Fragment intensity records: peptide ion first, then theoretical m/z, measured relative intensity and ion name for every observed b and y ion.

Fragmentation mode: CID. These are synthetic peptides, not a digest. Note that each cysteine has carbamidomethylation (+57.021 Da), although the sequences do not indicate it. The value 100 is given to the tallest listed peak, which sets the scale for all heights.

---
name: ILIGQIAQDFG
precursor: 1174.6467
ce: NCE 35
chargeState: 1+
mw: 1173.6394
moz: [466.193,525.340,537.230,638.424,650.314,709.461,778.373,835.394,837.519,948.479,952.546,1099.615]
i: [2,11,4,29,9,23,4,14,37,24,84,100]
ion: ["y4","b5","y5","b6","y6","b7","y7","y8","b8","y9","b9","b10"]

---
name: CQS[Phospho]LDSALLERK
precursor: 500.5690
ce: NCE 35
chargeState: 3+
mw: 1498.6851
moz: [147.113,216.632,273.174,289.096,303.214,329.716,365.235,408.751,432.257,456.095,466.264,522.806,545.341,569.179,606.305,658.425,670.334,677.297,684.206,729.462,771.238,816.494,842.275,955.359]
i: [5,2,20,20,33,28,5,98,56,100,68,42,79,6,60,29,3,15,18,4,8,9,8,8]
ion: ["y1","y3++","y4++","b2","y2","y5++","y6++","y7++","y3","b3","y8++","y9++","y4","b4","y10++","y5","y11++","b11++","b5","y6","b6","y7","b7","b8"]

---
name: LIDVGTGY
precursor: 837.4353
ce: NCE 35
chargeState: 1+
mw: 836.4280
moz: [340.150,342.202,397.172,441.271,496.240,498.292,599.340,611.267,656.361,724.351]
i: [8,46,11,64,60,29,100,73,84,3]
ion: ["y3","b3","y4","b4","y5","b5","b6","y6","b7","y7"]

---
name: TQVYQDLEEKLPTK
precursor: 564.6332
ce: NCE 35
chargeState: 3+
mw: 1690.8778
moz: [230.114,329.182,345.213,458.297,479.284,600.827,682.359,715.435,731.893,735.331,795.922]
i: [12,3,1,1,4,4,37,1,100,2,2]
ion: ["b2","b3","y3","y4","y8++","y10++","y11++","y6","y12++","b6","y13++"]

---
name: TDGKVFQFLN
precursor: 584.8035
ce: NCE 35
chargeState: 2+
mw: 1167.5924
moz: [217.082,246.145,274.103,393.213,402.198,448.255,462.235,476.766,501.267,518.777,521.272,534.280,648.335,668.340,767.409,776.394,923.462,952.525,1036.546]
i: [9,4,2,16,17,3,22,2,19,100,15,3,25,8,3,39,28,9,17]
ion: ["b2","y2","b3","y3","b4","y7++","b8++","y8++","b5","b9++","y4","y9++","b6","y5","y6","b7","b8","y8","b9"]

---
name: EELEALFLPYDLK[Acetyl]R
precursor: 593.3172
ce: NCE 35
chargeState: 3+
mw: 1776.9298
moz: [175.119,229.658,345.224,372.177,417.229,458.309,501.219,547.306,572.256,573.336,639.366,685.340,703.888,736.399,760.430,802.416,824.951,832.409,833.452,945.493,946.536,1320.636]
i: [1,1,4,1,100,6,1,17,3,11,19,7,6,7,6,3,1,33,68,31,10,1]
ion: ["y1","y3++","y2","b3","y6++","y3","b4","y8++","b5","y4","y10++","b6","y11++","y5","y12++","b13++","y13++","b7","y6","b8","y7","b11"]

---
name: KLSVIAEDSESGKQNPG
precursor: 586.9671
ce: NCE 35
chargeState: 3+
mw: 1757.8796
moz: [173.092,242.186,287.135,344.175,371.229,415.194,428.287,452.212,472.258,509.725,536.780,541.371,543.289,580.296,600.310,609.765,612.408,666.307,672.854,687.342,715.842,736.883,741.451,759.358,793.905,815.900,816.385,856.477,943.509,1072.552]
i: [5,1,1,6,1,3,3,2,4,4,6,10,7,2,10,3,3,2,2,11,2,10,4,3,100,2,3,4,3,3]
ion: ["y2","b2","y3","y7++","b7++","y4","b4","y9++","b9++","y10++","b10++","b5","y5","b11++","y6","y12++","b6","y13++","b13++","y7","y14++","b14++","b7","y15++","b15++","y16++","y8","b8","b9","b10"]

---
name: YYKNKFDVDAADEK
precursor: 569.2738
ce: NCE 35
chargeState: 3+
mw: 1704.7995
moz: [276.155,285.140,324.645,327.134,374.180,391.182,422.721,431.693,455.229,462.219,480.235,505.227,529.769,533.257,569.272,587.282,622.801,626.296,648.284,658.320,690.344,697.367,715.833,747.352,771.875,780.354,844.435,862.379,959.462,1009.447,1058.531]
i: [38,1,2,15,4,5,9,1,5,12,24,6,20,32,1,13,13,2,47,18,100,5,86,25,35,8,5,13,5,7,4]
ion: ["y2","b4++","y6++","b2","y7++","y3","b6++","y8++","b3","y4","b7++","y9++","b8++","y5","b4","b9++","b10++","y11++","y6","b11++","y12++","b5","b12++","y7","y13++","b13++","b6","y8","b7","y9","b8"]

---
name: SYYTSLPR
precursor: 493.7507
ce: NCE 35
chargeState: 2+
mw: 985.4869
moz: [175.119,236.648,251.103,272.172,368.703,385.256,414.166,450.235,472.288,515.214,573.336,602.246,715.330,736.399]
i: [1,2,38,21,22,15,23,2,30,12,39,5,9,100]
ion: ["y1","y4++","b2","y2","y6++","y3","b3","y7++","y4","b4","y5","b5","b6","y6"]

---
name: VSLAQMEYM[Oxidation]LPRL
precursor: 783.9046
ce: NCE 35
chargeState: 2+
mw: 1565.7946
moz: [288.203,300.192,371.229,385.256,469.244,498.340,499.287,598.794,630.328,634.312,645.375,690.854,718.357,734.370,759.371,808.439,922.434,937.481,1068.522,1069.469,1182.553,1196.580,1267.617,1279.606]
i: [6,6,13,100,16,58,23,13,26,32,35,48,55,13,32,55,19,81,68,65,100,45,19,6]
ion: ["y2","b3","b4","y3","y7++","y4","b5","y9++","b6","y10++","y5","y11++","b12++","y12++","b7","y6","b8","y7","y8","b9","b10","y9","y10","b11"]

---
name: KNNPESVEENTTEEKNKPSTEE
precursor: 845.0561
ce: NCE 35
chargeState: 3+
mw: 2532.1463
moz: [243.145,277.103,357.188,378.151,465.183,466.738,514.238,531.259,562.235,571.260,583.283,595.780,621.784,646.304,670.315,672.307,690.330,696.828,753.850,769.384,801.350,804.373,818.371,865.397,882.892,898.427,922.419,932.468,975.942,986.466,1027.469,1034.993,1040.464,1061.511,1078.509,1088.990,1129.033,1141.512,1146.011,1190.554,1193.554,1203.033,1242.560,1291.601,1343.607,1392.649,1472.650,1506.692,1601.693,1635.734,1729.787,1764.777,1843.830]
i: [3,2,5,2,2,8,1,6,49,3,7,1,4,8,8,4,13,8,12,17,8,19,17,7,17,12,3,16,22,59,14,3,3,15,5,99,12,8,40,9,4,100,6,9,2,2,7,3,7,3,1,2,3]
ion: ["b2","y2","b3","y3","y4","y8++","b9++","y9++","y5","b10++","b5","y10++","b11++","y11++","b6","b12++","y6","y12++","y13++","b7","b14++","y7","y14++","b15++","y15++","b8","b16++","y8","y17++","b17++","b9","b18++","y18++","y9","b19++","y19++","b20++","b10","y20++","y10","b21++","y21++","b11","y11","b12","y12","b13","y13","b14","y14","b15","y15","b16"]